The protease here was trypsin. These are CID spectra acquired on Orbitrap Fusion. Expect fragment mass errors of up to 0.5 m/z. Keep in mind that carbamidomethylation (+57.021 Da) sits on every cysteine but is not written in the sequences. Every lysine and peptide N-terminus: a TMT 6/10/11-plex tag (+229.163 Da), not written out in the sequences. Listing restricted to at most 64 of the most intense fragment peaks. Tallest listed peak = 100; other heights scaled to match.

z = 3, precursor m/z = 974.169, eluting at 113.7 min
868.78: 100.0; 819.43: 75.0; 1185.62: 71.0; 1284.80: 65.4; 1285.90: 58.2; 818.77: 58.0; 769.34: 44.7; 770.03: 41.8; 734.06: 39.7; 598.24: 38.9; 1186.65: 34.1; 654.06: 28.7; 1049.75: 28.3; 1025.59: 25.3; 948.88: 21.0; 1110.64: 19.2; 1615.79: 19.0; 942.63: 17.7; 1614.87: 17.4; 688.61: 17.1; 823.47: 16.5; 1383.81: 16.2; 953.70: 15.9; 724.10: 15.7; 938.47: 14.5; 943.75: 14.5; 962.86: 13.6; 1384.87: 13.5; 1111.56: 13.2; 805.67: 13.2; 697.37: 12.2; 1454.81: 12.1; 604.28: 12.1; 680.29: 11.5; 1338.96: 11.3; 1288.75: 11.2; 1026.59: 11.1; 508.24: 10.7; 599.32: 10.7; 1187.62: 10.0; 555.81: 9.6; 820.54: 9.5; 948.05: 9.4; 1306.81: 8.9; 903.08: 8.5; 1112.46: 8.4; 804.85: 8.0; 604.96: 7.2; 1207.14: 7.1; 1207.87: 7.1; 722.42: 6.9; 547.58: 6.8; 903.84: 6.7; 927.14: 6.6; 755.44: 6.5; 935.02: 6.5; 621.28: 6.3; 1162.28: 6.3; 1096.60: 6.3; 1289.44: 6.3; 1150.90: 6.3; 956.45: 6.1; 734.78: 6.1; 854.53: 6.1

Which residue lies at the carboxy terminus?
Arginine, symbol R.

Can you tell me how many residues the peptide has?
24 residues long.

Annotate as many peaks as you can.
[(508.24, "y4"), (621.28, "y5"), (722.42, "y6"), (823.47, "y7"), (938.47, "y8"), (1025.59, "y9"), (1185.62, "y10"), (1284.80, "y11"), (1383.81, "y12"), (1454.81, "y13"), (1614.87, "y14"), (962.86, "y17 2+"), (1162.28, "y21 2+"), (598.24, "b3"), (697.37, "b4"), (1110.64, "b8"), (555.81, "b8 2+"), (1207.87, "b9"), (1306.81, "b10"), (654.06, "b10 2+"), (734.06, "b11 2+"), (769.34, "b12 2+"), (819.43, "b13 2+"), (868.78, "b14 2+"), (948.88, "b15 2+"), (1049.75, "b17 2+"), (1150.90, "b19 2+"), (1207.14, "b20 2+"), (604.28, "b9 2+ or y5-NH3"), (1288.75, "b21 2+ or b10-H2O"), (599.32, "b3 isotope"), (1026.59, "y9 isotope"), (1111.56, "b8 isotope"), (1186.65, "y10 isotope"), (1285.90, "y11 isotope"), (1384.87, "y12 isotope"), (1615.79, "y14 isotope")]

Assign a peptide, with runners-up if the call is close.
RPDVPTTNPVCAVVCSDTTLYVAR
Certainty: 99%

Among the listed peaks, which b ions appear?
b3, b4, b8, b9, b10, b11, b12, b13, b14, b15, b17, b19 and b20.